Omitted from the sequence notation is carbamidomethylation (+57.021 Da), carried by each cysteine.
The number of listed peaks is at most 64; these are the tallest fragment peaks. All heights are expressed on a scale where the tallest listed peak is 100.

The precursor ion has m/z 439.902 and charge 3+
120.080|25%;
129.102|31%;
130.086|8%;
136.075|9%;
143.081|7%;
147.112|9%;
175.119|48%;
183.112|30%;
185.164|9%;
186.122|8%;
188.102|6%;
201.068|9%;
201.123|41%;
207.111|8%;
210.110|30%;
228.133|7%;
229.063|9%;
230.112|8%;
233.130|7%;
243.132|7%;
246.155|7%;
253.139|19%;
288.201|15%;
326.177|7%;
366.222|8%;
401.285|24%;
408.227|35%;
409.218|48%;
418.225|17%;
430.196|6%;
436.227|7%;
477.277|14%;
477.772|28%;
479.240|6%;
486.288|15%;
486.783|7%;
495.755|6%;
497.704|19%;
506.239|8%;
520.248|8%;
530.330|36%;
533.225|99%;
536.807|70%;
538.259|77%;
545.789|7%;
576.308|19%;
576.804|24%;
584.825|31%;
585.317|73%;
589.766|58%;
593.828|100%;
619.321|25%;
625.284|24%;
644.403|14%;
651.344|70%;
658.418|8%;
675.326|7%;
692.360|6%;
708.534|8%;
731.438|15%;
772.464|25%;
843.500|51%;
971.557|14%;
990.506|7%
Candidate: MNTQANKELIR (0.99)
Modified residues: none; Monoisotopic mass: 1316.6871 Da; Backbone bonds with an ion: 10 of 10; From protein: Tetratricopeptide repeat protein 23-like (TTC23L, Q6PF05); Species: Homo sapiens; Observed mass: 1316.684 Da
Peak annotations:
120.080|25% <unknown>;
129.102|31% <unknown>;
130.086|8% <unknown>;
136.075|9% <unknown>;
143.081|7% <unknown>;
147.112|9% <unknown>;
175.119|48% <y1>;
183.112|30% <unknown>;
185.164|9% <unknown>;
186.122|8% <unknown>;
188.102|6% <unknown>;
201.068|9% <unknown>;
201.123|41% <unknown>;
207.111|8% <unknown>;
210.110|30% <unknown>;
228.133|7% <unknown>;
229.063|9% <b2-NH3>;
230.112|8% <unknown>;
233.130|7% <unknown>;
243.132|7% <unknown>;
246.155|7% <unknown>;
253.139|19% <unknown>;
288.201|15% <y2>;
326.177|7% <unknown>;
366.222|8% <unknown>;
401.285|24% <y3>;
408.227|35% <unknown>;
409.218|48% <unknown>;
418.225|17% <unknown>;
430.196|6% <unknown>;
436.227|7% <unknown>;
477.277|14% <y8-H2O++>;
477.772|28% <y8-NH3++>;
479.240|6% <unknown>;
486.288|15% <y8++>;
486.783|7% <unknown>;
495.755|6% <unknown>;
497.704|19% <unknown>;
506.239|8% <unknown>;
520.248|8% <unknown>;
530.330|36% <y4>;
533.225|99% <unknown>;
536.807|70% <y9++>;
538.259|77% <unknown>;
545.789|7% <unknown>;
576.308|19% <unknown>;
576.804|24% <unknown>;
584.825|31% <y10-H2O++>;
585.317|73% <y10-NH3++>;
589.766|58% <unknown>;
593.828|100% <y10++>;
619.321|25% <unknown>;
625.284|24% <unknown>;
644.403|14% <unknown>;
651.344|70% <unknown>;
658.418|8% <y5>;
675.326|7% <unknown>;
692.360|6% <unknown>;
708.534|8% <unknown>;
731.438|15% <unknown>;
772.464|25% <y6>;
843.500|51% <y7>;
971.557|14% <y8>;
990.506|7% <unknown>

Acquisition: This one is from Homo sapiens. Digestion enzyme: trypsin. Fragmentation type: HCD.